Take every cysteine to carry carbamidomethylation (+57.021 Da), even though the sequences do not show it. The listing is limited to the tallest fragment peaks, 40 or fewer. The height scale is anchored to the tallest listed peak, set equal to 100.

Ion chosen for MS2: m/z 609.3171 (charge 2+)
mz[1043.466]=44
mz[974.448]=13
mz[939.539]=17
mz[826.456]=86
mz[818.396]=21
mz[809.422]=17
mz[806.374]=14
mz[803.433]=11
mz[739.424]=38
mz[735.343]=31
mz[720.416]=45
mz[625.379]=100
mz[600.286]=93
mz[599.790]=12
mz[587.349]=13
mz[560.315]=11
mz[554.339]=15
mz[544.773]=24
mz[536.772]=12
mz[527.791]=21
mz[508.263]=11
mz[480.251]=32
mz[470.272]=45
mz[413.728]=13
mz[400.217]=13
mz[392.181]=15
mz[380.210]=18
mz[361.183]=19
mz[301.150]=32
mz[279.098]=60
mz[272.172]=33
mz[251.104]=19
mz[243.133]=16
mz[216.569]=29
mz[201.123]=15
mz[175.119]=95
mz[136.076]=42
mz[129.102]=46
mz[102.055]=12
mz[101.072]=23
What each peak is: 175.119 [y1], 272.172 [y2], 625.379 [y5], 739.424 [y6], 826.456 [y7], 413.728 [y7^2+], 939.539 [y8], 470.272 [y8^2+], 527.791 [y9^2+], 279.098 [b2], 392.181 [b3], 809.422 [y7-17], 251.104 [a2], 201.123 [int(IS)], 101.072 [Imm-Q], 136.076 [Imm-Y]
Interpretation: YDISNPQKPR
Certainty: 0.99
Modifications: none; Formula: C53H84N16O17; Precursor error: -0.3 ppm; Intensity explained: 52%; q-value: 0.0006; Specificity: one end was not made by the enzyme; Stretches of unproven order: P6-K8

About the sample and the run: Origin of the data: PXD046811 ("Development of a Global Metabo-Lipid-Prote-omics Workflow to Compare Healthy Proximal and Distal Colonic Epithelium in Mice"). Species of origin: Mus musculus. Sample conditions: genotype: wild type; health: healthy. Proteolysis was carried out with trypsin. Acquired on Q Exactive HF-X with HCD.